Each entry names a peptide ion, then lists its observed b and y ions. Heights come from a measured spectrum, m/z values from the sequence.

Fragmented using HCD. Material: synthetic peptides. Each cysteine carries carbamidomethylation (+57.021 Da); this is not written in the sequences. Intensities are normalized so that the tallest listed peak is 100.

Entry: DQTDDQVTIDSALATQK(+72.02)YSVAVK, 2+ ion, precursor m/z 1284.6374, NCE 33
[
* 1866.022 <8> = y17
* 1766.953 <23> = y16
* 1665.906 <13> = y15
* 1552.822 <46> = y14
* 1437.795 <17> = y13
* 1350.763 <16> = y12
* 1279.726 <25> = y11
* 1166.642 <41> = y10
* 1095.604 <35> = y9
* 994.557 <13> = y8
* 903.369 <7> = b8
* 866.498 <34> = y7
* 802.321 <33> = b7
* 703.253 <23> = b6
* 666.382 <48> = y6
* 575.194 <27> = b5
* 503.319 <45> = y5
* 460.167 <49> = b4
* 416.287 <21> = y4
* 345.140 <30> = b3
* 317.218 <30> = y3
* 246.181 <11> = y2
* 244.093 <100> = b2
* 147.113 <21> = y1
]

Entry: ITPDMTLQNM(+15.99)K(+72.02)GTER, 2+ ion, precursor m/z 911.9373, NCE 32
[
* 1608.736 <23> = y13
* 1519.713 <3> = b13
* 1396.656 <14> = y11
* 1265.615 <34> = y10
* 1164.568 <30> = y9
* 1161.528 <1> = b10
* 1051.484 <31> = y8
* 923.425 <22> = y7
* 855.395 <7> = y14(2+)
* 804.871 <51> = y13(2+)
* 760.360 <1> = b13(2+)
* 662.347 <19> = y5
* 659.307 <9> = b6
* 633.311 <1> = y10(2+)
* 582.788 <8> = y9(2+)
* 558.259 <11> = b5
* 526.245 <11> = y8(2+)
* 462.231 <38> = y4
* 427.219 <16> = b4
* 405.209 <2> = y3
* 304.162 <8> = y2
* 215.139 <24> = b2
* 175.119 <100> = y1
]

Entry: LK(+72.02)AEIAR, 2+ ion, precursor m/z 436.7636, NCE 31
[
* 759.436 <32> = y6
* 698.408 <1> = b6
* 627.371 <1> = b5
* 559.320 <100> = y5
* 514.287 <1> = b4
* 488.283 <16> = y4
* 385.245 <5> = b3
* 380.222 <12> = y6(2+)
* 359.240 <9> = y3
* 314.207 <18> = b2
* 246.156 <4> = y2
* 175.119 <11> = y1
]

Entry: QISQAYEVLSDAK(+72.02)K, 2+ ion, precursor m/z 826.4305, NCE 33
[
* 1410.711 <8> = y12
* 1305.632 <6> = b12
* 1195.620 <6> = y10
* 1124.583 <12> = y9
* 1032.536 <14> = b9
* 961.520 <7> = y8
* 733.409 <6> = y6
* 620.325 <92> = y5
* 533.293 <4> = y4
* 418.266 <5> = y3
* 347.229 <8> = y2
* 329.182 <100> = b3
* 242.150 <6> = b2
* 147.113 <31> = y1
]

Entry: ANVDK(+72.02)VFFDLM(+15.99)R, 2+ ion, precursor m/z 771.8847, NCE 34
[
* 1357.682 <6> = y10
* 1258.614 <23> = y9
* 1143.587 <16> = y8
* 943.471 <47> = y7
* 844.402 <79> = y6
* 699.367 <6> = b6
* 697.334 <32> = y5
* 611.311 <3> = b10(2+)
* 600.299 <24> = b5
* 550.265 <19> = y4
* 435.238 <20> = y3
* 400.183 <14> = b4
* 322.154 <7> = y2
* 285.156 <16> = b3
* 186.087 <100> = b2
* 175.119 <32> = y1
]

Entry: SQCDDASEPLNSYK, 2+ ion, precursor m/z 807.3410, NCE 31
[
* 1398.584 <18> = y12
* 1238.554 <22> = y11
* 1123.527 <20> = y10
* 1008.500 <19> = y9
* 937.463 <54> = y8
* 893.294 <3> = b8
* 850.430 <14> = y7
* 764.252 <1> = b7
* 721.388 <100> = y6
* 677.220 <5> = b6
* 624.335 <4> = y5
* 606.182 <6> = b5
* 511.251 <20> = y4
* 491.155 <4> = b4
* 397.208 <18> = y3
* 376.129 <16> = b3
* 310.176 <13> = y2
* 216.098 <93> = b2
* 147.113 <26> = y1
]

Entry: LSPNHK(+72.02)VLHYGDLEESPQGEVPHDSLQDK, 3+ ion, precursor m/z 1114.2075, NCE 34
[
* 1675.844 <8> = b14
* 1449.697 <14> = y13
* 1224.585 <15> = y11
* 1098.605 <10> = b9
* 1038.521 <11> = y9
* 961.547 <14> = b8
* 946.463 <15> = b16(2+)
* 939.453 <100> = y8
* 848.462 <14> = b7
* 833.389 <7> = y15(2+)
* 725.352 <9> = y13(2+)
* 717.362 <13> = b12(2+)
* 705.341 <11> = y6
* 590.314 <16> = y5
* 549.278 <9> = b5
* 390.198 <7> = y3
* 262.140 <9> = y2
* 201.123 <5> = b2
* 147.113 <8> = y1
]

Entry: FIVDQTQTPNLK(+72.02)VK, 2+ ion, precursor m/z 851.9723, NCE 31
[
* 1457.763 <1> = b12
* 1442.785 <8> = y12
* 1343.717 <36> = y11
* 1257.647 <1> = b11
* 1228.690 <12> = y10
* 1100.631 <41> = y9
* 999.583 <30> = y8
* 933.468 <2> = b8
* 871.525 <35> = y7
* 832.420 <3> = b7
* 770.477 <67> = y6
* 559.381 <1> = y4
* 475.255 <13> = b4
* 446.297 <19> = y3
* 360.228 <6> = b3
* 261.160 <100> = b2
* 246.181 <9> = y2
* 147.113 <37> = y1
]

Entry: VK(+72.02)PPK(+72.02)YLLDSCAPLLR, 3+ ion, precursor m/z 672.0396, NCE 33
[
* 970.561 <36> = b7
* 857.477 <100> = b6
* 729.408 <89> = y6
* 694.413 <52> = b5
* 569.377 <50> = y5
* 498.340 <77> = y4
* 485.784 <9> = b7(2+)
* 429.242 <23> = b6(2+)
* 401.287 <7> = y3
* 397.245 <8> = b3
* 347.710 <45> = b5(2+)
* 300.192 <26> = b2
* 288.203 <15> = y2
* 285.192 <4> = y5(2+)
* 175.119 <55> = y1
]

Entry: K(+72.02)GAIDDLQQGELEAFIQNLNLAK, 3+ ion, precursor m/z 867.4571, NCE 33
[
* 1260.695 <46> = y11
* 1227.585 <59> = b11
* 1136.595 <52> = y20(2+)
* 1131.652 <63> = y10
* 1078.547 <45> = b19(2+)
* 1060.615 <37> = y9
* 913.547 <82> = y8
* 913.463 <47> = b8
* 800.462 <60> = y7
* 785.404 <28> = b7
* 672.404 <62> = y6
* 672.320 <64> = b6
* 557.293 <100> = b5
* 549.775 <29> = b10(2+)
* 521.264 <27> = b9(2+)
* 445.277 <45> = y4
* 442.266 <24> = b4
* 393.206 <21> = b7(2+)
* 331.234 <23> = y3
* 329.182 <67> = b3
* 258.145 <72> = b2
* 218.150 <43> = y2
* 147.113 <66> = y1
]

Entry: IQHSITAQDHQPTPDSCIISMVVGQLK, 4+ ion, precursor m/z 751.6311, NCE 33
[
* 1457.713 <10> = b13
* 1259.613 <23> = b11
* 1181.052 <1> = b21(2+)
* 1131.554 <7> = b10
* 1115.531 <3> = b20(2+)
* 1087.654 <6> = y10
* 1072.016 <3> = b19(2+)
* 1015.473 <25> = b18(2+)
* 994.495 <7> = b9
* 974.570 <49> = y9
* 958.931 <43> = b17(2+)
* 878.916 <19> = b16(2+)
* 861.486 <100> = y8
* 835.400 <28> = b15(2+)
* 774.454 <34> = y7
* 751.705 <1> = y20(3+)
* 751.410 <6> = b7
* 744.023 <2> = b20(3+)
* 729.360 <60> = b13(2+)
* 680.373 <4> = b6
* 678.836 <2> = b12(2+)
* 643.414 <48> = y6
* 639.623 <1> = b17(3+)
* 630.310 <15> = b11(2+)
* 586.280 <6> = b16(3+)
* 579.325 <7> = b5
* 566.281 <2> = b10(2+)
* 557.269 <2> = b15(3+)
* 544.345 <51> = y5
* 486.576 <2> = b13(3+)
* 466.241 <9> = b4
* 445.277 <51> = y4
* 388.255 <7> = y3
* 379.209 <19> = b3
* 260.197 <15> = y2
* 242.150 <10> = b2
* 147.113 <9> = y1
]

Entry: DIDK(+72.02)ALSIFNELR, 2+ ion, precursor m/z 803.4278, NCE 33
[
* 1377.737 <16> = y11
* 1262.710 <10> = y10
* 1062.594 <94> = y9
* 991.557 <97> = y8
* 878.473 <100> = y7
* 791.441 <34> = y6
* 728.383 <3> = b6
* 678.357 <47> = y5
* 615.298 <21> = b5
* 544.261 <16> = b4
* 531.289 <15> = y4
* 417.246 <7> = y3
* 396.224 <2> = y6(2+)
* 344.145 <10> = b3
* 288.203 <26> = y2
* 229.118 <33> = b2
* 175.119 <31> = y1
]

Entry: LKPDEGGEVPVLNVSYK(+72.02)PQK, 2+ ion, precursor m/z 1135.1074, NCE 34
[
* 1686.906 <10> = y15
* 1443.821 <8> = y12
* 1344.752 <81> = y11
* 1148.631 <14> = y9
* 1035.547 <17> = y8
* 925.463 <11> = b9
* 826.394 <10> = b8
* 822.436 <23> = y6
* 572.340 <32> = y4
* 372.224 <100> = y3
* 242.186 <10> = b2
* 147.113 <8> = y1
]